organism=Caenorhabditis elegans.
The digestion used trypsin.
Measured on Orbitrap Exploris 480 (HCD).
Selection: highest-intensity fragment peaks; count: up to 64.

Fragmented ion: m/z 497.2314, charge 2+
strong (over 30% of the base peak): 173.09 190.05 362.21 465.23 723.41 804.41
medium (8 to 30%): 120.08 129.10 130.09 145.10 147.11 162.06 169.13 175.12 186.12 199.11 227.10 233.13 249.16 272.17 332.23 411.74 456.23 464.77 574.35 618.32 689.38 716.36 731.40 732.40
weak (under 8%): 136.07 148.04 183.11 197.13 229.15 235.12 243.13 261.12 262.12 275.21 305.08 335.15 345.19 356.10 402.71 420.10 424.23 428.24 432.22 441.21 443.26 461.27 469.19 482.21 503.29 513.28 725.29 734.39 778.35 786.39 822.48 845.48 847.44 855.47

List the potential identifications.
(+42.01)-M(+15.99)DDLEGKK, 0.99

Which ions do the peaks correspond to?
[(147.11, "y1"), (275.21, "y2"), (332.23, "y3"), (461.27, "y4"), (574.35, "y5"), (689.38, "y6"), (345.19, "y6^2"), (804.41, "y7"), (402.71, "y7^2"), (190.05, "b1"), (305.08, "b2"), (420.10, "b3"), (129.10, "y1-H2O"), (130.09, "y1-NH3"), (443.26, "y4-H2O"), (786.39, "y7-H2O"), (356.10, "b3-CH4SO"), (162.06, "a1"), (465.23, "p-CH4SO^2")]

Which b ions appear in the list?
b1, b2 and b3.

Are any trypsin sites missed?
1 skipped, after K7.